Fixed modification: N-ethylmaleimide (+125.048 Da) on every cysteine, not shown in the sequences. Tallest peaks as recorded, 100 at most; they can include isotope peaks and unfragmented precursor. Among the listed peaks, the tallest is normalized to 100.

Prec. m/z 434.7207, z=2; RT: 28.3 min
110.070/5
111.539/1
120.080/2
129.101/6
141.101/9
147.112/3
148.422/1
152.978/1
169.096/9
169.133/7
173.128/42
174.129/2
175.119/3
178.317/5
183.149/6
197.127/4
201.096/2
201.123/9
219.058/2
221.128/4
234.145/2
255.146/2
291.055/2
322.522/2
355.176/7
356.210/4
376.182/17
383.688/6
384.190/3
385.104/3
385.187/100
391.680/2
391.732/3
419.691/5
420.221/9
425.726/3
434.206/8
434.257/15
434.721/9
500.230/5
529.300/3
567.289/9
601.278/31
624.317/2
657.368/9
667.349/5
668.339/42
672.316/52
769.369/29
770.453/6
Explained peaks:
- 175.119: y_1
- 500.230: y_3
- 601.278: y_4
- 672.316: y_5
- 769.369: y_6
- 385.187: y_6^2
- 197.127: b_2
- 255.146: y_2-NH3
- 376.182: y_6-H2O^2
- 169.133: a_2
- 434.721: prec^2
- 141.101: internal PA-CO
- 169.096: internal PA
ID: VPATCPR, 0.99
Modifications: only the fixed ones | Monoisotopic mass: 867.4273 Da | Bond coverage: 5 of 6 | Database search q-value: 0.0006 | Residues whose order the peaks leave open: C5-P6

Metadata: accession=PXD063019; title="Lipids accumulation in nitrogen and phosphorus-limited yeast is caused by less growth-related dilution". The study's record names Yarrowia lipolytica and Rhodotorula toruloides. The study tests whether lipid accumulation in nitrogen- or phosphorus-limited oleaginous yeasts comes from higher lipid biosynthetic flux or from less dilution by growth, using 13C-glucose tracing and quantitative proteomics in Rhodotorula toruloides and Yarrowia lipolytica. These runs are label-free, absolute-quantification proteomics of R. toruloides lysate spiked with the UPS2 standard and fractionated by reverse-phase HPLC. Sample conditions: strain: IFO0880; material: cells; method: label-free data-dependent acquisition, Orbitrap Fusion Lumos. Protein digestion was performed with trypsin. The fragments were produced by HCD.